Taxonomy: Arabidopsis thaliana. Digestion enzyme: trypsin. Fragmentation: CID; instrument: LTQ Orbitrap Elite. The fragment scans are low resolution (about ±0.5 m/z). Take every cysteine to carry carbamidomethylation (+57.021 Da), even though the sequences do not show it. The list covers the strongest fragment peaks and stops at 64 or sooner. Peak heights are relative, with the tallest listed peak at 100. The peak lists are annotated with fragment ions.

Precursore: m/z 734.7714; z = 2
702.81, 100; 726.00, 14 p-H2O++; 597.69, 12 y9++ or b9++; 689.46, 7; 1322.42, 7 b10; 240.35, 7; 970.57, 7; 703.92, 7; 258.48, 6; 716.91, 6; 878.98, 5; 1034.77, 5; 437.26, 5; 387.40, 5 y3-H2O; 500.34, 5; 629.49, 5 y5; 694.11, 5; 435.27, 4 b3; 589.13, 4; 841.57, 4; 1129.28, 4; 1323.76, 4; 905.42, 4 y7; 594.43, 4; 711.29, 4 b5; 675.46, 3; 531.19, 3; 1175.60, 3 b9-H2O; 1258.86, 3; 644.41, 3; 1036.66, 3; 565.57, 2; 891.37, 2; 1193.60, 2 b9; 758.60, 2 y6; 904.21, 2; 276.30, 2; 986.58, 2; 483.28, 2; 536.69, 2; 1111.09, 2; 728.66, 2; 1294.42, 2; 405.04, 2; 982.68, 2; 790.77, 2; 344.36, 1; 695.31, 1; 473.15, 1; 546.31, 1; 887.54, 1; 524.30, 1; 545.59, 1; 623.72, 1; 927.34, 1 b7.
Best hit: [Gln->pyro-Glu]-QYCEM[Oxidation]ESHEEK
P(correct): 99%
Modifications: cyclisation to pyroglutamate on the N-terminus and oxidation on M5
Calculated monoisotopic mass: 1467.5282 Da
Explained intensity: 21%
Cleavages seen: 7 of 10
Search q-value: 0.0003
Precursor neutral mass: 1467.528 Da